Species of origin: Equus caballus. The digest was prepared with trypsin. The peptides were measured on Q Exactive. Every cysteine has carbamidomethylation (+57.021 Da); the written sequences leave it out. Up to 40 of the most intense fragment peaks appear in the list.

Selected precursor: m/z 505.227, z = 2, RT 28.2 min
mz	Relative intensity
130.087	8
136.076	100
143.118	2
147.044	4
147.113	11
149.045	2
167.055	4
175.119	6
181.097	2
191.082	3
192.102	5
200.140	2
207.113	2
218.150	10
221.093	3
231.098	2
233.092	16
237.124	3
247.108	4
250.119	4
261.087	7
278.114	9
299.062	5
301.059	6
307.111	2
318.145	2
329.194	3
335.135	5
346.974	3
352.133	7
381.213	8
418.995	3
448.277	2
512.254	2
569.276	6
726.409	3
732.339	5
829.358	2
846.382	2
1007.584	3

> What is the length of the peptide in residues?
8 residues in total.

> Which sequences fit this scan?
YNYGMYAK 0.99

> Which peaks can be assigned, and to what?
130.087 y1-NH3
136.076 imm(Y)
147.113 y1
200.140 y2-H2O
218.150 y2
221.093 internal YG
250.119 a2
261.087 b2-NH3
278.114 b2
335.135 internal NYG
352.133 internal YGM
381.213 y3
512.254 y4
569.276 y5
732.339 y6
829.358 y7-NH3
846.382 y7

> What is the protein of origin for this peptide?
Complement C8 alpha chain (C8A, A0A5F5PQS3), residues 328 to 335.